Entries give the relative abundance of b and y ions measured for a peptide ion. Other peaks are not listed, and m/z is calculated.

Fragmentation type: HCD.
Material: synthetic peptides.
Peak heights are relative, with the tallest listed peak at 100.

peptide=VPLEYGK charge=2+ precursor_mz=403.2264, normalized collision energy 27
147.113;5 y1
197.128;4 b2
204.134;2 y2
305.166;1 y5^2
353.692;100 y6^2
367.198;8 y3
496.240;10 y4
609.324;21 y5
706.377;33 y6

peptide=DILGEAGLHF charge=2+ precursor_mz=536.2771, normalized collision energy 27
166.086;5 y1
229.118;77 b2
303.145;21 y2
337.169;1 y6^2
342.202;13 b3
399.224;4 b4
416.229;2 y3
422.222;28 y8^2
473.251;12 y4
478.764;1 y9^2
528.266;2 b5
544.288;21 y5
599.304;1 b6
656.325;1 b7
673.330;12 y6
730.352;100 y7
843.436;88 y8
906.468;1 b9

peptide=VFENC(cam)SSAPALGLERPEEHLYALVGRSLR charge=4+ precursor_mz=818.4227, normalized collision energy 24
175.119;4 y1
247.144;55 b2
376.187;22 b3
490.230;15 b4
650.260;12 b5
699.052;5 y18^3
707.402;3 y12^2
792.776;65 y21^3
800.714;3 b21^3
816.455;37 y22^3
845.466;51 y23^3
874.477;79 y24^3
895.361;4 b8
898.500;3 y15^2
927.820;40 y25^3
965.835;38 y26^3
966.152;100 b26^3
1008.849;29 y27^3

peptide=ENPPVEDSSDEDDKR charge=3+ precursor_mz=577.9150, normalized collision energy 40
152.111;3 y2^2
175.119;33 y1
209.624;6 y3^2
244.093;16 b2
267.138;3 y4^2
303.214;100 y2
331.659;4 y5^2
341.146;1 b3
389.172;4 y6^2
418.241;18 y3
432.688;5 y7^2
476.204;7 y8^2
533.268;18 y4
533.718;4 y9^2
598.239;8 y10^2
647.773;6 y11^2
662.310;27 y5
696.300;17 y12^2
744.826;19 y13^2
777.337;17 y6
864.369;15 y7
951.401;25 y8
1066.428;20 y9
1195.471;30 y10
1294.539;13 y11
1391.592;6 y12

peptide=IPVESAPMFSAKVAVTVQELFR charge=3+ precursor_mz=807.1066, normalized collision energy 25
175.119;7 y1
211.144;42 b2
310.213;17 b3
322.187;14 y2
439.255;23 b4
526.287;10 b5
597.324;22 b6
629.829;8 b12^2
645.382;9 y11^2
679.363;50 b13^2
692.373;28 y5
714.881;41 b14^2
724.417;12 y13^2
764.416;27 b15^2
791.441;22 y6
814.939;12 b16^2
825.417;12 b8
892.489;49 y7
911.998;72 y16^2
947.516;13 y17^2
991.032;50 y18^2
991.557;100 y8
1055.554;90 y19^2
1062.594;55 y9
1105.088;78 y20^2
1130.555;19 b11
1153.614;20 y21^2
1161.663;34 y10